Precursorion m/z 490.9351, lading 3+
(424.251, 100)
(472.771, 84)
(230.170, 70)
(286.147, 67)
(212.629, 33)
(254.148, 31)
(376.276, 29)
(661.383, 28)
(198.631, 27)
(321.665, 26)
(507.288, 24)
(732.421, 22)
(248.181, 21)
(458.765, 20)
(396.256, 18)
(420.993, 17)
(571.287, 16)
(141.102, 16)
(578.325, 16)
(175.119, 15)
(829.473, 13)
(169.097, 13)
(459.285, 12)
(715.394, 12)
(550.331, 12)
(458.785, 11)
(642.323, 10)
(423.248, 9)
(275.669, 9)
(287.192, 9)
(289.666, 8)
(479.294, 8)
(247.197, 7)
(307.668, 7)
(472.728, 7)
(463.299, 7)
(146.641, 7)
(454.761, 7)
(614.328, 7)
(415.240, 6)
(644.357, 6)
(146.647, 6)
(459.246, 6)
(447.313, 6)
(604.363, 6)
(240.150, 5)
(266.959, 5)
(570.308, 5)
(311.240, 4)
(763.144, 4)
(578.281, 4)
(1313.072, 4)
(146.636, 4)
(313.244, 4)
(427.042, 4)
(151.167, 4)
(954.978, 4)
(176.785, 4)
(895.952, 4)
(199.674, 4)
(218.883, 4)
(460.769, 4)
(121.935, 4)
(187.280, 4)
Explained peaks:
mz,ion
376.276,y1 +K[+229.1629]
604.363,y3 +NN
661.383,y4 +G
732.421,y5 +A
829.473,y6 +P
415.240,y6^2
287.192,b1 +[+229.1629]-G
424.251,b2 +H
212.629,b2^2
571.287,b3 +M[+15.9949]
286.147,b3^2
642.323,b4 +A
321.665,b4^2
644.357,y4-NH3
715.394,y5-NH3
507.288,b3-CH4SO
578.325,b4-CH4SO
396.256,a2
614.328,a4
141.102,internal AP-CO
169.097,internal AP
230.170,tag ion
Peptide: [+229.1629]-GHM[+15.9949]APAGNNK[+229.1629] - high, 99%
Modified residues: a TMT 6/10/11-plex tag on the N-terminus, oxidation on M3 and a TMT 6/10/11-plex tag on K10
Formula: C56[13C]8H105N17[15N]2O18S
Cleavages seen: 8 of 9
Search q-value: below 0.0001
Protein match: Nuclease EXOG, mitochondrial (Exog, Q8C163)
Stretches of unproven order: none

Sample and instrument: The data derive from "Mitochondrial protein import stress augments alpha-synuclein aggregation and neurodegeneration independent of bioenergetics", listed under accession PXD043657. The origin of the sample is Mus musculus. Conditions of this sample: material: spinal cord, Triton X-100 insoluble fraction; extract: 0.5% Triton X-100 insoluble fraction. Digestion protease: trypsin. The mass spectrometer used for acquisition was Orbitrap Fusion Lumos.